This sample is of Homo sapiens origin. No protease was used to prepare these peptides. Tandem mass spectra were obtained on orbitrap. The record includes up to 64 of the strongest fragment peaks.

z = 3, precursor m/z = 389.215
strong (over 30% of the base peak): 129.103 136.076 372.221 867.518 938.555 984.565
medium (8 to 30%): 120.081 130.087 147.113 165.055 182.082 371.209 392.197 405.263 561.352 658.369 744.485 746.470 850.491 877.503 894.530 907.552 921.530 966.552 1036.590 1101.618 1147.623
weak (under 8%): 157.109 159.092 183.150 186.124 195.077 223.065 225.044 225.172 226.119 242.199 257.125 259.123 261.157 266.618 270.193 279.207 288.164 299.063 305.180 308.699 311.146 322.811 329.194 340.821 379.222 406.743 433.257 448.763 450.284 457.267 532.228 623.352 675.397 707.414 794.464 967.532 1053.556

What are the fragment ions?
136.076,immonium Y
182.082,y_1+
329.194,int. RTA
406.743,b_6++
457.267,b_7++
623.352,y_5+
794.464,b_6-H2O+
907.552,y_7+
966.552,b_8-H2O+
967.532,b_8-NH3+
984.565,b_8+
1036.590,y_8+

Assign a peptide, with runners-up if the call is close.
EEKRLRTAY
Estimated confidence: 99%
Apparently also in the isolation window: RIYKNVMNK, charge 3, m/z 389.22; its peaks: y_1+ 147.113, y_2+ 261.157, b_2+ 270.193, y_3+ 392.197, b_3+ 433.257, b_4+ 561.352, b_5+ 675.397